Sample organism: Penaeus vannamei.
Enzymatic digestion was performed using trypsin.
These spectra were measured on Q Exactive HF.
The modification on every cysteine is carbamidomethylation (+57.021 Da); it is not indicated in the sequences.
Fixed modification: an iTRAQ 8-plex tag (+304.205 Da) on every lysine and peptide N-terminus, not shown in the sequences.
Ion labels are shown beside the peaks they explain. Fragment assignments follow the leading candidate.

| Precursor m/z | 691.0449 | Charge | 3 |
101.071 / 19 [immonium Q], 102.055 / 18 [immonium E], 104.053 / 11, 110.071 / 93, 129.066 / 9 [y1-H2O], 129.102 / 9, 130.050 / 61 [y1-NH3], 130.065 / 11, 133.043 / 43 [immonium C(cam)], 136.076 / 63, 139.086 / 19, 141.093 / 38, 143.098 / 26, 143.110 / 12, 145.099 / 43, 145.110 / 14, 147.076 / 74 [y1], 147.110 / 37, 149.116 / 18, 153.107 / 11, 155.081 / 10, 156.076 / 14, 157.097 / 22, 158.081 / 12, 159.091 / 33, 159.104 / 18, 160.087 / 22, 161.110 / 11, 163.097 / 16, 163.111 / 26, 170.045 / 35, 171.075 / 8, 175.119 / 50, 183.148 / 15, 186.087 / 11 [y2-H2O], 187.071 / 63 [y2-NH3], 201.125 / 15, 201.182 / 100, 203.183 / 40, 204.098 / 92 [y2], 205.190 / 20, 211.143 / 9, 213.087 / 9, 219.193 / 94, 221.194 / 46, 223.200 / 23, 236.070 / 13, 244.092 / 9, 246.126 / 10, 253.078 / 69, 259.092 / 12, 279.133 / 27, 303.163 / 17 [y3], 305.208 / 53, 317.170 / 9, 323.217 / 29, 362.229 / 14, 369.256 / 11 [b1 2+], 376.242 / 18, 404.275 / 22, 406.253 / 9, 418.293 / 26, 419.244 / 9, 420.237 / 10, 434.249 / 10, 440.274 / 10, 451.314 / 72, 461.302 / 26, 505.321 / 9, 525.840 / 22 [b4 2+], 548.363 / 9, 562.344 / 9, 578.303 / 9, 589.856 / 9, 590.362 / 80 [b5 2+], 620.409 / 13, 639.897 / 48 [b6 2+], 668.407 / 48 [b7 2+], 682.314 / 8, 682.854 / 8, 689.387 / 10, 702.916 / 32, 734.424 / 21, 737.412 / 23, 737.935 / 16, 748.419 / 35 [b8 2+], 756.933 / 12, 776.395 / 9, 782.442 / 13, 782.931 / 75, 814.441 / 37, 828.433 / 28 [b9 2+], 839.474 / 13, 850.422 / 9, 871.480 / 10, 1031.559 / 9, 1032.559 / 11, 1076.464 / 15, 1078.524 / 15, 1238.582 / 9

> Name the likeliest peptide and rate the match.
{"KALEEVGCCIVGQ": "high, 99%"}